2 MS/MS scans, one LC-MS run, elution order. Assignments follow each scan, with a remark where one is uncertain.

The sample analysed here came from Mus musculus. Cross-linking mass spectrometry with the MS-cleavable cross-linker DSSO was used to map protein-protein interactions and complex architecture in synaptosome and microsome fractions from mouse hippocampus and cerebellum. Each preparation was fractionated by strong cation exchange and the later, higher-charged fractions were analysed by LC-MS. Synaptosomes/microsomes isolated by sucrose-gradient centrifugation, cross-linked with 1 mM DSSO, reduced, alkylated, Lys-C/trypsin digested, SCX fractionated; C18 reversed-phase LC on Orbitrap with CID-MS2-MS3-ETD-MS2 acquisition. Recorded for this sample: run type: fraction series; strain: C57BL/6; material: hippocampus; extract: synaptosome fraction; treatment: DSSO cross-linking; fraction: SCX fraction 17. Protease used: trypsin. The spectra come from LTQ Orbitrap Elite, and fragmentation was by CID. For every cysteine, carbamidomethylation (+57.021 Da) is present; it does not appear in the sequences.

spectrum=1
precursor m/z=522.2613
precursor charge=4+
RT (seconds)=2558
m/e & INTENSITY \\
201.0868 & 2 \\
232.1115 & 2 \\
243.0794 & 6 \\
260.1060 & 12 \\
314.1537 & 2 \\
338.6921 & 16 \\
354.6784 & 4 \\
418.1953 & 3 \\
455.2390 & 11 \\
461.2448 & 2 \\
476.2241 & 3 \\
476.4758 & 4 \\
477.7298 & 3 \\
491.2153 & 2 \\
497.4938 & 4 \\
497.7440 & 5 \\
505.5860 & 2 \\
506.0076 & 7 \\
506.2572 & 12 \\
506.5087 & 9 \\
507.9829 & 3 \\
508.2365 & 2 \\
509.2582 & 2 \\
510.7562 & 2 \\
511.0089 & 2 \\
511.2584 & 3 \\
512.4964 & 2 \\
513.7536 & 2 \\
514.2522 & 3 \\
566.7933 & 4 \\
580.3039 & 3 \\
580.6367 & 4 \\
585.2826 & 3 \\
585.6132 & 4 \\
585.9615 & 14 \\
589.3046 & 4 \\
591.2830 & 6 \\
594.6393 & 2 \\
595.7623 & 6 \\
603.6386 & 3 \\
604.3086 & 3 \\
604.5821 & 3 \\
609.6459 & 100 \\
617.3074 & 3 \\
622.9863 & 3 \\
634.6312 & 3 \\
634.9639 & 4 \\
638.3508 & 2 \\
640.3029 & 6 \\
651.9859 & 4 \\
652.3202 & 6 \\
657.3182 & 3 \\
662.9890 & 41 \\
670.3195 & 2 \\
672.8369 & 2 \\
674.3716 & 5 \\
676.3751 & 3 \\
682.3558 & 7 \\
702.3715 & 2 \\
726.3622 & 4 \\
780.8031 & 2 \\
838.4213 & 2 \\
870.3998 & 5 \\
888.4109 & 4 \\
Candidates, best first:
* VCAGRPTPDSQS(fo)KPSETLK, 20%
* VCAGRPTPDS(fo)QSKPSETLK, 15%
* something else, 65%
The site of the modification is ambiguous.
Ion assignments for the leading candidate:
232.1115 a2
260.1060 b2
477.7298 b9(2+)
497.4938 y18(4+)
497.7440 y18(4+) iso1
566.7933 y10(2+)
585.9615 y16(3+)
609.6459 y17(3+)
662.9890 y18(3+)
672.8369 y12(2+)
674.3716 y6

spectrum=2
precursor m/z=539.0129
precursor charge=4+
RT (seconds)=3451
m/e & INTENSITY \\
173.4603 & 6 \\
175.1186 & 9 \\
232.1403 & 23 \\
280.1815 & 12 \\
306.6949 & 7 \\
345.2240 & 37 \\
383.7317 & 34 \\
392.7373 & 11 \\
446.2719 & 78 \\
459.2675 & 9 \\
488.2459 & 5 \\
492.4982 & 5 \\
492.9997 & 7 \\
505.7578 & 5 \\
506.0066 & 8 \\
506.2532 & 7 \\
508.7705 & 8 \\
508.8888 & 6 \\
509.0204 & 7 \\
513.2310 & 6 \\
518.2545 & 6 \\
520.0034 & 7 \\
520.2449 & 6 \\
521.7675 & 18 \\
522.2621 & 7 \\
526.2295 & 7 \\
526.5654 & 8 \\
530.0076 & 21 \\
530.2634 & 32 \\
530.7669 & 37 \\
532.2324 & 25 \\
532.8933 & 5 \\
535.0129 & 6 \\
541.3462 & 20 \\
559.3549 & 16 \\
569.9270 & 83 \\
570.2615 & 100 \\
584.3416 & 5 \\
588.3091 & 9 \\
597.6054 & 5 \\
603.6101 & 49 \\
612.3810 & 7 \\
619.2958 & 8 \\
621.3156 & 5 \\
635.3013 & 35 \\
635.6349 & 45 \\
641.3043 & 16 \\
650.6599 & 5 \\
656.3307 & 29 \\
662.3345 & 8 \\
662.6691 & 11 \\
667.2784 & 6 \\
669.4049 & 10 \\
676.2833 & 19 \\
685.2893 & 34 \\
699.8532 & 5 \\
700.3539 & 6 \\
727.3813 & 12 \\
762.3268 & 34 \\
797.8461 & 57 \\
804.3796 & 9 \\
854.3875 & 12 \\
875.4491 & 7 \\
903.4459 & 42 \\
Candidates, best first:
* DASPGRGS(fo)HSQSSSPGALTLGR, 5%
* DASPGRGSHS(fo)QSSSPGALTLGR, 5%
* DASPGRGSHSQS(fo)SSPGALTLGR, 5%
* DASPGRGSHSQSS(fo)SPGALTLGR, 5%
* something else, 80%
The site of the modification is ambiguous.
Ion assignments for the leading candidate:
175.1186 y1
232.1403 y2
280.1815 y5(2+)
306.6949 y6-H2O(2+)
345.2240 y3
383.7317 y8-H2O(2+)
392.7373 y8(2+)
446.2719 y4
492.4982 y20(4+)
532.2324 b17(3+)
541.3462 y5-H2O
559.3549 y5
569.9270 b18(3+)
570.2615 b18(3+) iso1
603.6101 b19(3+)
612.3810 y6-H2O
641.3043 b7
656.3307 y20(3+)
669.4049 y7-H2O
676.2833 b14-H2O(2+)
685.2893 b14(2+)
762.3268 b16(2+)
797.8461 b17(2+)
854.3875 b18(2+)